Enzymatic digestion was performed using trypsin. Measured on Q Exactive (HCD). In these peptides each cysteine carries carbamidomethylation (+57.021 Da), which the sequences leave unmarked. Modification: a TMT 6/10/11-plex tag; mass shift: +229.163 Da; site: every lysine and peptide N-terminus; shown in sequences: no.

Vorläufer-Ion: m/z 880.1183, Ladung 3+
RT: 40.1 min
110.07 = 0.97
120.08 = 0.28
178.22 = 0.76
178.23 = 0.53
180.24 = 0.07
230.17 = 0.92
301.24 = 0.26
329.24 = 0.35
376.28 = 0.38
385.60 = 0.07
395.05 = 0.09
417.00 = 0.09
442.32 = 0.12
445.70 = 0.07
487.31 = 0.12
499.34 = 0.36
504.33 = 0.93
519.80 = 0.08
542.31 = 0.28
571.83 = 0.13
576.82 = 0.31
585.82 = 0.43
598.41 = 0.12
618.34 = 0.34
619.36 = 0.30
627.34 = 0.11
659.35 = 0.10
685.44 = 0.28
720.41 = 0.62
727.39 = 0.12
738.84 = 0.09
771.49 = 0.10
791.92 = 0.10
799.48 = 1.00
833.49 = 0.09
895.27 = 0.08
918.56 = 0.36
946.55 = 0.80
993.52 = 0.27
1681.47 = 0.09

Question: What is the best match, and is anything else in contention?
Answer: VIGVSNFHSM(ox)AEQCITDQK
Match confidence: very strong

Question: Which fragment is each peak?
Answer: b6 = 799.48 | immonium H = 110.07 | y2 = 504.33 | whole tag = 230.17 | b7 = 946.55 | y4 = 720.41 | b9++ = 585.82 | y1 = 376.28 | b3 = 499.34 | a7 = 918.56 | b1 = 329.24 | b9-H2O++ = 576.82 | y3 = 619.36 | immonium F = 120.08 | b8++ = 542.31 | b5 = 685.44 | y6 = 993.52 | a1 = 301.24 | y2-NH3 = 487.31 | b4 = 598.41 | b2 = 442.32 | a6 = 771.49 | y5 = 833.49

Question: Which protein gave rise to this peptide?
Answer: Quinone oxidoreductase-like protein 2 (B0BNC9), residues 109 to 127; it is shared, with other genes numbering 1.

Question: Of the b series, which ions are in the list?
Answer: b1, b2, b3, b4, b5, b6, b7, b8 and b9.

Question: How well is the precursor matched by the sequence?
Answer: We calculate m/z 880.1172, so the error is +1.3 ppm.

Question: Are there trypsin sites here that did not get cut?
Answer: The peptide contains none.